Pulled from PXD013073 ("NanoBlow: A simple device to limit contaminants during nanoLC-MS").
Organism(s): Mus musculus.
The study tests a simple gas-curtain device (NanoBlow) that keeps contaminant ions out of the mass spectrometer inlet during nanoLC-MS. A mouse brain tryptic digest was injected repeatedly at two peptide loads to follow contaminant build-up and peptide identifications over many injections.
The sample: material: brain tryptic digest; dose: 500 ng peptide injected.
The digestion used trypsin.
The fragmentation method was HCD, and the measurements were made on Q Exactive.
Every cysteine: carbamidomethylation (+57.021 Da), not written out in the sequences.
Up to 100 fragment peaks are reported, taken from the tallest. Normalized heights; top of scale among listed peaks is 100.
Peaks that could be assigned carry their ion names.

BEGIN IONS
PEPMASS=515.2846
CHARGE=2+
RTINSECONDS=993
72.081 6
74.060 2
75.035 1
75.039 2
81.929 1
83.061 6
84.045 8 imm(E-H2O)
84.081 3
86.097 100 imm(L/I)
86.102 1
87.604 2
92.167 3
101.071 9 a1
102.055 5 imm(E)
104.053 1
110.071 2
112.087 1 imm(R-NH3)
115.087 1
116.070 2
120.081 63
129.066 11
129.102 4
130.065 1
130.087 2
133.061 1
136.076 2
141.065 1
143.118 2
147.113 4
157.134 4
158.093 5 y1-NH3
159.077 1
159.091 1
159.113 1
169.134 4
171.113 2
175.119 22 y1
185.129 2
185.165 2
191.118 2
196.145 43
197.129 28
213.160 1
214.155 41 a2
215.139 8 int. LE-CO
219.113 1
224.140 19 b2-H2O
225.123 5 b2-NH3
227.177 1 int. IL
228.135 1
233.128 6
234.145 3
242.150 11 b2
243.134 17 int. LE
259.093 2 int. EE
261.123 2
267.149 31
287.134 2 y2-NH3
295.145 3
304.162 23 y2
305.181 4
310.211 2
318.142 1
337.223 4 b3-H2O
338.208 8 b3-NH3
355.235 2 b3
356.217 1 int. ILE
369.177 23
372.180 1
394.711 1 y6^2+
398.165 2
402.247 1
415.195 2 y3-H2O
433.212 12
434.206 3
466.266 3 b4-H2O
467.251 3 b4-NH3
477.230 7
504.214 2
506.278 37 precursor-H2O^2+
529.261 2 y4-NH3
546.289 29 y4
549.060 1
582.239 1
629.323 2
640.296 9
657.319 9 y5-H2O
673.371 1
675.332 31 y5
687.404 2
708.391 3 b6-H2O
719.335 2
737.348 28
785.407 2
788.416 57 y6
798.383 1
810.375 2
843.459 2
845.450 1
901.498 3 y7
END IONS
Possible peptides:
1) QILELEER, probability 0.99
Modifications: none
Formula: C44H76N12O16
Calculated monoisotopic mass: 1028.5502 Da
Share of listed intensity explained: 56%
From protein: Alpha-internexin (Ina, P46660)
Protein positions: 339-346
Protein's organism: Mus musculus
Neutral mass: 1028.555 Da
Order not shown by the fragments: L5-E6
Likely co-fragmented peptide: FFPYGDASK (2+, m/z 516.25): y1 = 147.11; y2 = 234.15; b2 = 295.15; y3 = 305.18; y5 = 477.23; y6 = 640.30; y7 = 737.35